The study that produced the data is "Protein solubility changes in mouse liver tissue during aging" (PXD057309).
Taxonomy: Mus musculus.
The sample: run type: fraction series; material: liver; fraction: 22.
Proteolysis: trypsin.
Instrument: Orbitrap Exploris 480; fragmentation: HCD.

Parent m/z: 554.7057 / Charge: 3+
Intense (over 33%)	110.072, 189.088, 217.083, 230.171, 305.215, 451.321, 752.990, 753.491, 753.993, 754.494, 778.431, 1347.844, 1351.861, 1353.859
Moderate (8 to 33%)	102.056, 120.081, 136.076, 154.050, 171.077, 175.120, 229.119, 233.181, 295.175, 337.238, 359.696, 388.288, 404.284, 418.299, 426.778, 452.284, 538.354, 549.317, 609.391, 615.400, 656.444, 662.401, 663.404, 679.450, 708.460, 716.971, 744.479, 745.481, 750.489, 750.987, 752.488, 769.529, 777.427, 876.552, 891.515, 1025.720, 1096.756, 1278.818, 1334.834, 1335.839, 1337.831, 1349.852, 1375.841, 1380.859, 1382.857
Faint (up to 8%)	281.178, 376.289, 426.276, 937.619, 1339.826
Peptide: [+304.2071]-VLRLPAVASK[+304.2071] - 0.99
Modifications: a TMTpro tag on the N-terminus and a TMTpro tag on K10 | Calculated mass: 1661.0849 Da | Matched intensity: 19% | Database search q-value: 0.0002 | Protein: Phosphoribosylformylglycinamidine synthase (Pfas, Q5SUR0) | Residues: 667-676 | Species: Mus musculus | Measured neutral mass: 1661.095 Da | Stretches of unproven order: L2-R3, P5-A6
Fragment annotation: 451.321: y1; 538.354: y2; 609.391: y3; 708.460: y4; 876.552: y6; 404.284: b1; 337.238: b3^2; 656.444: b3-NH3; 769.529: b4-NH3; 937.619: b6-NH3; 376.289: a1; 305.215: cleaved tag